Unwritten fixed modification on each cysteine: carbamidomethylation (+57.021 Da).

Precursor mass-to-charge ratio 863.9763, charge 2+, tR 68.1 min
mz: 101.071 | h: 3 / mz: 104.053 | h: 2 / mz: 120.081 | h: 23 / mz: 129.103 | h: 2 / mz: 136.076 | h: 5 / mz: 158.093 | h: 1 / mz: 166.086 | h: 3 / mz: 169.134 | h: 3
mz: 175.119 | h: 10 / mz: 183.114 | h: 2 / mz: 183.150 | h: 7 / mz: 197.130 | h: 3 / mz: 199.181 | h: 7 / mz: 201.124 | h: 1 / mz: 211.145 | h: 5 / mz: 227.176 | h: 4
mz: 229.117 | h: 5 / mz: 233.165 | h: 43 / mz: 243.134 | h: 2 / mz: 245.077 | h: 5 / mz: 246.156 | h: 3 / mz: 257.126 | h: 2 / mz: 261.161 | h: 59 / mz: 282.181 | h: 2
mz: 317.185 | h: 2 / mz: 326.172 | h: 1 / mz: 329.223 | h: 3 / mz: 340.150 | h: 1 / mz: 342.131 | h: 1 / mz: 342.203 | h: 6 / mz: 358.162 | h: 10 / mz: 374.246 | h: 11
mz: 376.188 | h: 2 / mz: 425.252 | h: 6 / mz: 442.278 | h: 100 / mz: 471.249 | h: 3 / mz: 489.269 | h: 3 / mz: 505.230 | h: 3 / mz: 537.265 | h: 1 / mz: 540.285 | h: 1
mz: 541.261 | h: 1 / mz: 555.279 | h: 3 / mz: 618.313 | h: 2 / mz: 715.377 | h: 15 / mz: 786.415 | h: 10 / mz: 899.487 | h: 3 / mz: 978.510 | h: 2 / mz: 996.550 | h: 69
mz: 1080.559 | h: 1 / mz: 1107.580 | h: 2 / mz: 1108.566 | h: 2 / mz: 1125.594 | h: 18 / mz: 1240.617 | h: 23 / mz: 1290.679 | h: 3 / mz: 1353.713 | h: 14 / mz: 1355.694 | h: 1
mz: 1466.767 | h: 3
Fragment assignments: 175.119 = y1 +R; 246.156 = y2 +A; 442.278 = y4 +PV; 715.377 = y7 +GTD; 786.415 = y8 +A; 899.487 = y9 +L; 996.550 = y10 +P; 1125.594 = y11 +E; 1240.617 = y12 +D; 1353.713 = y13 +L; 1466.767 = y14 +I; 261.161 = b2 +LF; 374.246 = b3 +I; 158.093 = y1-NH3; 425.252 = y4-NH3; 540.285 = y5-NH3; 1107.580 = y11-H2O; 1108.566 = y11-NH3; 233.165 = a2; 169.134 = internal-PV-CO; 183.150 = internal-PL-CO; 197.130 = internal-PV; 199.181 = internal-IL-CO; 201.124 = internal-LD-CO; 211.145 = internal-PL; 227.176 = internal-IL; 229.117 = internal-LD; 245.077 = internal-DE; 282.181 = internal-PLA; 340.150 = internal-LDE-H2O; 342.131 = internal-DEP; 342.203 = internal-ILD; 358.162 = internal-LDE; 471.249 = internal-ILDE; 489.269 = internal-FILD; 555.279 = internal-PLAGTD; 120.081 = immonium F
Putative peptide: LFILDEPLAGTDPVAR [99%]
Elemental formula: C79H127N19O24
Precursor error: +4.6 ppm
Source protein: ABC transporter ATP-binding protein (FUT82_10525, A0A0B7GYV7)
Measured neutral mass: 1725.938 Da
Stretches of unproven order: L1-F2, G10-D12, P13-V14

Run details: Conditions of this sample: material: cell pellet. Protein cleavage by trypsin. Acquired on Q Exactive.